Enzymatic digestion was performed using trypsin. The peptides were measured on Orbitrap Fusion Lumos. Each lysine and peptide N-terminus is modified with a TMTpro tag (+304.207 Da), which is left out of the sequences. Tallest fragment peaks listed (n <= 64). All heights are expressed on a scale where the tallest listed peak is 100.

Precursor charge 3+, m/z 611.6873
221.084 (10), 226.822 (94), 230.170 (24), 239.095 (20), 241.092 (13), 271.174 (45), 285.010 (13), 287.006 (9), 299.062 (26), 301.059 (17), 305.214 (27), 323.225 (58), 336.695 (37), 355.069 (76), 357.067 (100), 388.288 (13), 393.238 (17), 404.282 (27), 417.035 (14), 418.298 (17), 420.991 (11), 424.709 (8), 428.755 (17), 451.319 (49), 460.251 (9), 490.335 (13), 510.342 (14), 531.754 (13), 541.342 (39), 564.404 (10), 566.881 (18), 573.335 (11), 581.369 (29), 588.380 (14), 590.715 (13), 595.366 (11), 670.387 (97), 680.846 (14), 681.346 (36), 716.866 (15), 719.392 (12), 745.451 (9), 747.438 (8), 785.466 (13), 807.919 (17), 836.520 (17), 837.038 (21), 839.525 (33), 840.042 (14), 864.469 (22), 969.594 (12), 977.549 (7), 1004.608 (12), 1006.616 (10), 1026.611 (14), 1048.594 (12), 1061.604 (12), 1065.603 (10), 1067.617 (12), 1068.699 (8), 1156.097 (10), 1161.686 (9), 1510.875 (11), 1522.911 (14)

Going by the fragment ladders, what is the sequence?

Precursor neutral mass is 1832.040 Da (m/z 611.6873, charge state 3+).

y ions read from the C-terminal end; the starting point is water plus a proton (19.018):
y ion 460.251: +441.233 = residues not identified by this step
y ion 573.335: +113.084 = L/I
y ion 670.387: +97.052 = P
y ion 864.469: +194.082 = a gap that may be G + H (this step gives no order)
y ion 977.549: +113.080 = L/I
y ion 1048.594: +71.045 = A
y ion 1161.686: +113.092 = L/I
From the last y ion up to MH+: 671.36 = residues not identified by this step

The b ladder begins at 1.007 (a proton) and is read from the N-terminus:
b1 404.282: +403.275 = V with the terminal +304.21
b2 541.342: +137.060 = H
b4 785.466: +244.124 = a gap that may be F + P, or L/I + M (this step gives no order)
b6 969.594: +184.128 = a gap that may be A + L/I (this step gives no order)
b7 1026.611: +57.017 = G

Between the cleavages of b 541.342 and y 1161.686, by the precursor mass: 131.03 = M
Between the cleavages of b 1026.611 and y 670.387, by the precursor mass: 137.06 = H

So far the sequence reads VHMLALGHPL[441.233 Da], with masses in place of the unread parts. L = Leu or Ile.

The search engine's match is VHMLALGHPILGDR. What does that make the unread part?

- LGDR: calculated 441.234, observed 441.233
Total: 1832.042 Da calculated, 1832.040 Da from the precursor.

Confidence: near certain
Marked peaks: 271.17 (b2^2+) | 305.21 (tag ion) | 336.70 (b3^2+) | 393.24 (b4^2+) | 404.28 (b1) | 428.76 (b5^2+) | 460.25 (y4) | 541.34 (b2) | 573.34 (y5) | 670.39 (y6) | 785.47 (b4) | 864.47 (y8) | 969.59 (b6) | 977.55 (y9) | 1026.61 (b7) | 1048.59 (y10) | 1161.69 (y11)